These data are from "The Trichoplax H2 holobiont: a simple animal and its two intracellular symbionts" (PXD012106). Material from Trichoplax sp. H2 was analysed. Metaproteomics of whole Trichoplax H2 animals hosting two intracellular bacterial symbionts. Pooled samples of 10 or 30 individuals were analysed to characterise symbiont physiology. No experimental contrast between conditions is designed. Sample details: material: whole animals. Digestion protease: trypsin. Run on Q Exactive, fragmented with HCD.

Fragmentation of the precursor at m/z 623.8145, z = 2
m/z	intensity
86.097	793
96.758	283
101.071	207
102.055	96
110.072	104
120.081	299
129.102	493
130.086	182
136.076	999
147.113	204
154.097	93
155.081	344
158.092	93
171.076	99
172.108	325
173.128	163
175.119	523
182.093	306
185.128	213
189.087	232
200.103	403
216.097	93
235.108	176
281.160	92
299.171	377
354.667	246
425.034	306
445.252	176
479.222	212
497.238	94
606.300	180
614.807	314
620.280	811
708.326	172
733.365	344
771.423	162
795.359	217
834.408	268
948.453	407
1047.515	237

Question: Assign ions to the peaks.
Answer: y_1 (175.12); y_5 (620.28); y_6 (733.37); y_7 (834.41); y_8 (948.45); y_9 (1047.52); b_2 (200.10); b_3 (299.17); y_1-NH3 (158.09); b_2-H2O (182.09); b_3-H2O (281.16); b_5-NH3 (497.24); a_1 (101.07); a_2 (172.11); precursor-H2O 2+ (614.81); int. NT (216.10); imm L/I (86.10)

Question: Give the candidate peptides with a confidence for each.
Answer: QAVNTIGLC[Carbamidomethyl]DR
Posterior probability: 99%

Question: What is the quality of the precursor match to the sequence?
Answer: Calculation gives m/z 623.8141, hence an error of +0.7 ppm.